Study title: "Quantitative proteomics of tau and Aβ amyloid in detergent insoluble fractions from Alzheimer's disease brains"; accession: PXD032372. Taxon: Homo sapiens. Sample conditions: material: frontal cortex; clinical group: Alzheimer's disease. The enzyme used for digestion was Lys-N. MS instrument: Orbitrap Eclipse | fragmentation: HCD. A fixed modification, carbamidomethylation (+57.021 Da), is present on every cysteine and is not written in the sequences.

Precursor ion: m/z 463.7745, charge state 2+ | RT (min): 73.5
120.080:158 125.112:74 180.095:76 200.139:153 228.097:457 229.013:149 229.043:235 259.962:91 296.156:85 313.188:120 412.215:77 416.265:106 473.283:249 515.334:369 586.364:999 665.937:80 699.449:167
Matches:
* [+42.0106]-ANIAVQRI - 99%
Error: -0.1 ppm
Intensity explained: 63%
Backbone bonds with an ion: 4 of 7
Protein: Ubiquitin-conjugating enzyme E2 K (UBE2K, P61086)
Organism: Homo sapiens
Observed mass: 925.534 Da
Peak labels:
586.36: y5+
228.10: b2+
515.33: y4+
699.45: y6+
313.19: a3+
416.27: y3+
412.22: b4+